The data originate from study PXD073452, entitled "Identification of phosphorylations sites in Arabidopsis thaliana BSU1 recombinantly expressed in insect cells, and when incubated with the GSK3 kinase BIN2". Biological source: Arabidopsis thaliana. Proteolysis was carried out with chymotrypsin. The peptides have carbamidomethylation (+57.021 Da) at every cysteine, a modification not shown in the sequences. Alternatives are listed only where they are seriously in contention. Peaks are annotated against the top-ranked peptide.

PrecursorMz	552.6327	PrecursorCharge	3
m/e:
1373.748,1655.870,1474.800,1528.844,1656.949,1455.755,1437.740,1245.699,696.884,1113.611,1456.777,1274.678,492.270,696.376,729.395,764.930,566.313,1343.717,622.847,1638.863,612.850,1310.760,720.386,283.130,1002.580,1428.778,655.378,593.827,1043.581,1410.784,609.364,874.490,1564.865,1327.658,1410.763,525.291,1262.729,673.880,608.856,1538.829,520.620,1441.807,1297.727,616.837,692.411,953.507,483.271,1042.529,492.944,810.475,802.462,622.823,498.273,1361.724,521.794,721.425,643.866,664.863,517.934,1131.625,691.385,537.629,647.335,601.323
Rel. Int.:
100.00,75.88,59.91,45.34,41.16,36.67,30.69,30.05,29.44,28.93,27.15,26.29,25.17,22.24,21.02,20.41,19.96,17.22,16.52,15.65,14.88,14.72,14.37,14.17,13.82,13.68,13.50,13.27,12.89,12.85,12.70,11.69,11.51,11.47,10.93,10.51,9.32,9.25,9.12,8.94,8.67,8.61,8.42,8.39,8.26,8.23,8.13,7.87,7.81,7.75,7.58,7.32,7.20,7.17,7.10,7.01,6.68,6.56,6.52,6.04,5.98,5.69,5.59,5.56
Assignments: 283.130 (y2), 1327.658 (y10), 1455.755 (y11), 874.490 (b7), 1002.580 (b8), 1131.625 (b9), 566.313 (b9++), 1373.748 (b11), 1474.800 (b12), 1437.740 (y11-H2O), 1113.611 (b9-H2O), 1456.777 (b12-H2O), 729.395 (b12-NH3++), 1655.870 (precursor)
ID: SIKM[Oxidation]RLEKEIETY (confidence 99%)
Chemical formula: C72H122N18O24S | Calculated monoisotopic mass: 1654.8600 Da | Mass error: +9.8 ppm | Share of listed intensity explained: 41% | Cleavages seen: 7 of 12 | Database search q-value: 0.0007 | Species: Homo sapiens | Measured neutral mass: 1654.876 Da